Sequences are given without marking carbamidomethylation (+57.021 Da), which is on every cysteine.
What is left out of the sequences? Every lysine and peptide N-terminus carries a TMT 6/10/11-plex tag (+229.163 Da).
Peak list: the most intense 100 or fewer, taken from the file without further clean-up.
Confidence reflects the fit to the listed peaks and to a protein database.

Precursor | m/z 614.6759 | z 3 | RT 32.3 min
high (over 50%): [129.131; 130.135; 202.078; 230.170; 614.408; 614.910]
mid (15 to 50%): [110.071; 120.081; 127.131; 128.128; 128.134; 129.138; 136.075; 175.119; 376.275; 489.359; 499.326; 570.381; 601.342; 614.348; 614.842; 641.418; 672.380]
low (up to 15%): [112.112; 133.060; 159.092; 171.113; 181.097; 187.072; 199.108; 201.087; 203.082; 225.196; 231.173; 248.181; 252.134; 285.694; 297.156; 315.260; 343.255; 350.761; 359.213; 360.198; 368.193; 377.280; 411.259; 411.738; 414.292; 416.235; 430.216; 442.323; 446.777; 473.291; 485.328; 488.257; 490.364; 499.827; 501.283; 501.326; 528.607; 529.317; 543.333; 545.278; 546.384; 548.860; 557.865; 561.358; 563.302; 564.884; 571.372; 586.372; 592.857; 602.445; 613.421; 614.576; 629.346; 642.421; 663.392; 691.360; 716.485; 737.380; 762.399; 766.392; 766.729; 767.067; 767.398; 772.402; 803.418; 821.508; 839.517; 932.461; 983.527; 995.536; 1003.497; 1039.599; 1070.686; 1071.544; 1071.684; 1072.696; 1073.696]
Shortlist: {"IVQAPTAEMALQNAR": "99%"}
Mods: only the fixed ones | Molecular formula: C76[13C]4H137N22[15N]O24S | Mass error: +1.4 ppm | Intensity explained: 43% | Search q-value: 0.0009 | Termini: one end was not made by the enzyme
Assigned peaks:
reporter ion: 130.14
reporter ion: 129.13
intact tag: 230.17
reporter ion: 129.14
reporter ion: 128.13
reporter ion: 127.13
b4: 641.42
reporter ion: 128.13
b3: 570.38
y6: 672.38
y1: 175.12
y5: 601.34
b1: 343.26
y4: 488.26
y7: 803.42
b2: 442.32
y8: 932.46
y9: 1003.50
b8: 1039.60
a1: 315.26
a4: 613.42
b6-H2O: 821.51
int(QAP): 297.16
intact tag iso1: 231.17
y3: 360.20
b4 iso1: 642.42
b6: 839.52

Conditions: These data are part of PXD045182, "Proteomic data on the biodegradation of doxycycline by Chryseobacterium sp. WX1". Origin (species): Chryseobacterium sp. P567. Experimental condition: strain: WX1; material: cells; time: 24 h; medium: doxycycline degradation medium. The enzyme used for digestion was trypsin. Acquisition: HCD on Orbitrap Exploris 480.